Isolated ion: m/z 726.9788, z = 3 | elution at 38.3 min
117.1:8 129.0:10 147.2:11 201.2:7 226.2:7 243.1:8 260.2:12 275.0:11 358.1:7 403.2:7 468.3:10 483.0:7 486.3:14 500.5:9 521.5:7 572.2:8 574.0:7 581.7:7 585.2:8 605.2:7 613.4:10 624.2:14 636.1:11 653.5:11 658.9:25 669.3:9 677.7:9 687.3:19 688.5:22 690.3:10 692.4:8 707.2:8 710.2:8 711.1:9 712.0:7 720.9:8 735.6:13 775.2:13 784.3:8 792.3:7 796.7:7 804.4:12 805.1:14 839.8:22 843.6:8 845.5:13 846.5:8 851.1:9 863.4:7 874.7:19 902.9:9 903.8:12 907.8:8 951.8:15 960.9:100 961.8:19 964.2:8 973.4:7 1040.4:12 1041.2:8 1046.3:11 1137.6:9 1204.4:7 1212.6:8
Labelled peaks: y1 +K at 147.2; y4 +EPL at 486.3; y6 +SD at 688.5; y7 +W at 874.7; y11++ at 711.1; y12++ +Q at 775.2; y13++ +E at 839.8; y14++ +Q at 903.8; y16++ +C(cam)N at 1040.4; b5-H2O at 613.4; y2 or b2 at 260.2; y4-H2O or y11-H2O+++ at 468.3; b10++ or y10++ at 653.5
Best hit: VC(cam)NQEQDC(cam)RDWSDEPLK
Posterior probability: 95%
Other candidates: -
Theoretical neutral mass: 2177.9106 Da | Error: +1.8 ppm | Matched intensity: 24% | Cleavages seen: 9 of 16 | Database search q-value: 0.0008 | Protein: Very low-density lipoprotein receptor (VLDLR, P98155) | Protein positions: 337-353 | Species: Homo sapiens | Neutral mass: 2177.915 Da

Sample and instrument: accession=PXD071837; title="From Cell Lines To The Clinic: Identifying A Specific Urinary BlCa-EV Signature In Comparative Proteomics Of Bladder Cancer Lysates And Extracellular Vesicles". Species: Homo sapiens. Protease: trypsin. Tandem mass spectra were obtained on Orbitrap Eclipse by means of HCD fragmentation. MS2 resolution: low (0.5 m/z tolerance).